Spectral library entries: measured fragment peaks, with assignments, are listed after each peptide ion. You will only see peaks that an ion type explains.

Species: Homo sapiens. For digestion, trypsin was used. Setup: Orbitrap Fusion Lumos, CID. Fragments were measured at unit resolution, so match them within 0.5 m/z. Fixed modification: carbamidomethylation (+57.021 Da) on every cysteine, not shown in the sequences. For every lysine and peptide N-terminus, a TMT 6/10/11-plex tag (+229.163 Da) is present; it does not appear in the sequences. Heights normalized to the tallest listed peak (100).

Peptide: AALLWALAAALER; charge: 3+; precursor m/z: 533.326
304.21	20	y2
392.88	11	b5^2
417.29	24	y3
418.33	5	y3+i
419.31	40	b6-H2O^2
428.38	40	b6^2
470.24	5	y4-H2O
484.94	65	b7^2
488.32	35	y4
500.78	6	y9^2
520.45	100	b8^2
527.31	8	precursor-H2O^3
555.98	61	b9^2
559.35	41	y5
591.51	74	b10^2
598.44	6	b4
630.39	33	y6
631.34	5	y6+i
648.03	49	b11^2
712.31	11	b12^2
743.46	11	y7
855.58	15	b6
Estimated confidence: 0.99

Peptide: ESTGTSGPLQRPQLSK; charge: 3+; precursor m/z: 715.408
331.25	17	a1
376.41	11	y1
463.38	16	y2
479.48	7	y6^2
547.37	8	b3
576.39	16	y3
648.56	16	y9^2
672.57	82	b11^2
677.19	40	y10^2
709.63	61	precursor-H2O^3
792.45	9	b6
799.73	34	y13^2
801.56	58	y5
802.53	35	y5+i
849.52	23	b7
885.11	25	b15^2
893.82	100	y15^2
1059.67	8	b9
1187.73	14	b10
1188.63	10	b10+i
Estimated confidence: 0.99